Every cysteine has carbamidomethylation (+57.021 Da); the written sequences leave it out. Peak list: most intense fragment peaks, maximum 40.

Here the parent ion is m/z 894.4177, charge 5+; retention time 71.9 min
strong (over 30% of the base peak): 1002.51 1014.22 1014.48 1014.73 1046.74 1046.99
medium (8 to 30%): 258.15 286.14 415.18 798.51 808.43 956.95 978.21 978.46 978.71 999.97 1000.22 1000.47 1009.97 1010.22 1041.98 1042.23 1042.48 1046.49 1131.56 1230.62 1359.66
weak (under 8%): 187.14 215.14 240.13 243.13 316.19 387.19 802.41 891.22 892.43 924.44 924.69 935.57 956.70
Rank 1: N[Deamidated]GLEGSSEETSFHDESLQDDREEIENNAYHVHPAGIVLTK
Estimated confidence: 55%
Not ruled out: other (prob. 45%)
Precursor neutral mass: 4467.052 Da
Labelled peaks: 258.15 a3; 286.14 b3; 387.19 a4; 415.18 b4; 798.51 y8; 802.41 y21 3+; 935.57 y9

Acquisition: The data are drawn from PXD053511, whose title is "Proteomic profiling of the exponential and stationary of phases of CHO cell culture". The material is from Cricetulus griseus. Experimental condition: strain: CHO-K1GS (non-antibody producing); material: cell pellet; medium: CD FortiCHO with 4 mM L-glutamine; treatment: cycloheximide before harvest; dose: 100 µg/ml for 5 min; time: 96 h (exponential phase). Cleaved with trypsin. Run on Orbitrap Eclipse, fragmented with HCD.